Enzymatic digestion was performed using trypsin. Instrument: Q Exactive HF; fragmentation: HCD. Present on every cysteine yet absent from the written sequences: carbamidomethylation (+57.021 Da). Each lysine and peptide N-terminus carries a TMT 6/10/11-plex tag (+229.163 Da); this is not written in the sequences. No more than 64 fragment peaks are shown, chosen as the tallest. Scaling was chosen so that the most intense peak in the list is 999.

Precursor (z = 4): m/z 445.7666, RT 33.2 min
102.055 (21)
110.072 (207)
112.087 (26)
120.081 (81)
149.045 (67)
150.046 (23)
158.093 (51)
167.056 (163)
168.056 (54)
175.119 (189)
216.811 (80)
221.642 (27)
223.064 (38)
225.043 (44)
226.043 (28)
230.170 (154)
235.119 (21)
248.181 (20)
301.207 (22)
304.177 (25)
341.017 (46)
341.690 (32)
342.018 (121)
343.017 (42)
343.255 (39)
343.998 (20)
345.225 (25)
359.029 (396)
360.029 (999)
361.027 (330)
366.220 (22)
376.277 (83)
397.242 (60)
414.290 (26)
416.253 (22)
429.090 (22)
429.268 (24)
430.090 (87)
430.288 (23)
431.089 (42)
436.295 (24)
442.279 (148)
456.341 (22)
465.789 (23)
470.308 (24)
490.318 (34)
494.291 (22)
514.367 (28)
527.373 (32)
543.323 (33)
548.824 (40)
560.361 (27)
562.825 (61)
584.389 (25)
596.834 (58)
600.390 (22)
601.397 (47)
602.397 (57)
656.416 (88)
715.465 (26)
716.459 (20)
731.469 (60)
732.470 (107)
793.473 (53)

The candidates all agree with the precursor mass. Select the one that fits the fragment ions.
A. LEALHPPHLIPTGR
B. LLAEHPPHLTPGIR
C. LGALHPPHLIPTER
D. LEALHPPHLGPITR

B - LLAEHPPHLTPGIR. For the b and y ions, the match counts are 8 for A, 13 for B, 3 for C and 8 for D.

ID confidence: confident
Assigned peaks:
H immonium: 110.072
y1: 175.119
tag ion: 230.170
y4: 442.279
b4: 656.416
b8 2+: 562.825
b5 2+: 397.242
b5: 793.473
y1-NH3: 158.093
b1: 343.255
y5: 543.323
b3: 527.373
y4 2+: 221.642
R-NH3 immonium: 112.087
y3: 345.225
b7 2+: 494.291
b2: 456.341
E immonium: 102.055